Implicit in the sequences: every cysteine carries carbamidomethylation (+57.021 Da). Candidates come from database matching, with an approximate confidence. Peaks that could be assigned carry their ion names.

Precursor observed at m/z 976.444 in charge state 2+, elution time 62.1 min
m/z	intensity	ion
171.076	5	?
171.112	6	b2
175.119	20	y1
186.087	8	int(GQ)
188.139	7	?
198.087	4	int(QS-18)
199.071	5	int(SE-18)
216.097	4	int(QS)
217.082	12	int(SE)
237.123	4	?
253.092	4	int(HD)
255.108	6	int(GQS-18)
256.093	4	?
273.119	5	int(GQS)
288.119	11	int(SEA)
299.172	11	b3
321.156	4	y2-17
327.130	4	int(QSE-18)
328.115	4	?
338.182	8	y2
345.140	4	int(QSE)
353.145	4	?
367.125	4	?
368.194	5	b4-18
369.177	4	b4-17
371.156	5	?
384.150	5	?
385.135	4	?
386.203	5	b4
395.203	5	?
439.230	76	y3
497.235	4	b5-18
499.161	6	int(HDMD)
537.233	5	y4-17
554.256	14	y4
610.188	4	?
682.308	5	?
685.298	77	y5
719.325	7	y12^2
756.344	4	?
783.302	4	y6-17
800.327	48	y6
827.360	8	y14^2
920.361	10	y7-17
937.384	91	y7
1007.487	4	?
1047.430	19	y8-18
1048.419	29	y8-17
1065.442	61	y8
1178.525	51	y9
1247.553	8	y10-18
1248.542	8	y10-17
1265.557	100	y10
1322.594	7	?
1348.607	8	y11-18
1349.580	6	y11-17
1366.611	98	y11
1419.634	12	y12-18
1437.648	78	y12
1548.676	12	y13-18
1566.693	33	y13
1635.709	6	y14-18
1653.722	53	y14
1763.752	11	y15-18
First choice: LGQSEATSLQHDMDTYR
Confidence: very high, 99%
Modifications: none; Bonds covered: 15 of 16; Order not shown by the fragments: L1-G2

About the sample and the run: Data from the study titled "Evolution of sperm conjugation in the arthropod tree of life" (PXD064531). Protease for the digest: trypsin. The instrument in this experiment was Orbitrap Fusion Lumos.